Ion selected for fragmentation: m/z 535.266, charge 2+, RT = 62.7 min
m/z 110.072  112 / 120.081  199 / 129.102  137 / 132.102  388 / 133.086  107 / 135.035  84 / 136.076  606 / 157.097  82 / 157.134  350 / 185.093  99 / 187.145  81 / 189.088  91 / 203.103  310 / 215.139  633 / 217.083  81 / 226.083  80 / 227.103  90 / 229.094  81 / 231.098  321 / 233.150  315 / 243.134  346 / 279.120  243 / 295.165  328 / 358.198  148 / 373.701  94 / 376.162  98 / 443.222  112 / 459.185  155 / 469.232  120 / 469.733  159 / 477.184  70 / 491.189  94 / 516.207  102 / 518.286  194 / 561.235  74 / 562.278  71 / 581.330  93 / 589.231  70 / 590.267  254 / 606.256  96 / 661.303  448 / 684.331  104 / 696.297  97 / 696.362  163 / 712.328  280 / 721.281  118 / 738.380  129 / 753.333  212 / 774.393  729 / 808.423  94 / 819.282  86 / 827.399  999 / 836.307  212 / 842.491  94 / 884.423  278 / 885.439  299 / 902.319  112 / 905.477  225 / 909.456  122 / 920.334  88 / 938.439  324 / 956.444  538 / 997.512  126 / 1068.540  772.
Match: IEMDKGTYI, confident
Monoisotopic mass: 1068.5161 Da | Backbone bonds with an ion: 6 of 8 | Taxon: Homo sapiens | Residues the ladder does not order: K5-T7
Fragment assignments:
827.399,y7
215.139,a2
136.076,Imm-Y
956.444,y8
132.102,y1
243.134,b2
295.165,y2
938.439,b8
696.362,y6
581.330,y5
Probable second peptide in the scan: TENNFDDTI (2+), giving b2 231.098, y2 233.150, b4 459.185, b5 606.256, b6 721.281, b7 836.307

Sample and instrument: The biological material was derived from Homo sapiens. Recorded for this sample: material: primary tumor tissue (large intestine); clinical group: mucinous adenocarcinoma; extract: HLA class I peptides (W6/32 immunoprecipitation). Undigested sample; no protease applied. Which instrument? Orbitrap Ascend.